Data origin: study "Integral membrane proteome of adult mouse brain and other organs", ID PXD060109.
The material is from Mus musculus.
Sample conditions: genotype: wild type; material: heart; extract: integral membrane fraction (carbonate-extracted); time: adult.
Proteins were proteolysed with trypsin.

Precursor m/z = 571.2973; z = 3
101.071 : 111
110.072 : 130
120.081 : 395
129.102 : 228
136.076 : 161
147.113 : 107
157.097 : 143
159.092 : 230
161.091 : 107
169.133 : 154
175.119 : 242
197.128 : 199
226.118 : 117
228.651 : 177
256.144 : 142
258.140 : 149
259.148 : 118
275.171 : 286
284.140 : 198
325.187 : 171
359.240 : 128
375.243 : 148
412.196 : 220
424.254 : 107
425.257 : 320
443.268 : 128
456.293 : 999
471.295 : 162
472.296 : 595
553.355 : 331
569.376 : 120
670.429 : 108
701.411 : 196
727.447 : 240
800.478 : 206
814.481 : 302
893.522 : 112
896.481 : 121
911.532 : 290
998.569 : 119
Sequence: TSNPWQSPSGTLPALR
ID confidence: 0.99
Not ruled out: -
Mods: none
Calculated mass: 1710.8689 Da
Backbone bonds with an ion: 9 of 15
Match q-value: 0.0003
Protein match: Metaxin-1 (Mtx1, P47802)
Protein positions: 42-57
Assigned peaks:
  456.293 y4
  814.481 y8
  911.532 y9
  175.119 y1
  727.447 y7
  159.092 imm(W)
  412.196 int. PWQ
  228.651 y4^2+
  359.240 y3
  569.376 y5
  998.569 y10
  893.522 y9-H2O
  101.071 imm(Q)
  670.429 y6
  161.091 a2